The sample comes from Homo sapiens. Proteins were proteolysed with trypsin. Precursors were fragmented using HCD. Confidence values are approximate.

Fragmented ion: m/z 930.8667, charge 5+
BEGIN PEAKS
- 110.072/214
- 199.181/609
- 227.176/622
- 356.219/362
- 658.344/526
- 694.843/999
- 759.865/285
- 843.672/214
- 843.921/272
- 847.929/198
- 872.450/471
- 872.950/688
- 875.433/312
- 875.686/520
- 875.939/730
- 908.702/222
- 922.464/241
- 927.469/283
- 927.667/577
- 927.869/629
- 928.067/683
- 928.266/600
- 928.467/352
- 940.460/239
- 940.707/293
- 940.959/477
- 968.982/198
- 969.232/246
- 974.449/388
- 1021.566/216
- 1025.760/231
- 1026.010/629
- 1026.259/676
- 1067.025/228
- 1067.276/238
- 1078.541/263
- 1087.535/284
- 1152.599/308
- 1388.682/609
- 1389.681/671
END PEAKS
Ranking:
* LRDIADRFNVDHDAVLDNVLYARAYTSEHQMELLDYVAAK [0.60]
Measured neutral mass: 4649.297 Da
Fragment assignments: imm. H = 110.07, b11++ = 658.34, precursor-NH3^5 = 927.47, precursor-NH3^5 isotope = 927.67, precursor-NH3^5 2nd isotope = 927.87, precursor-NH3^5 3rd isotope = 928.07, y16-H2O++ = 940.46, y16-H2O++ isotope = 940.96, y9 = 1021.57, b28+++ = 1078.54, y10 = 1152.60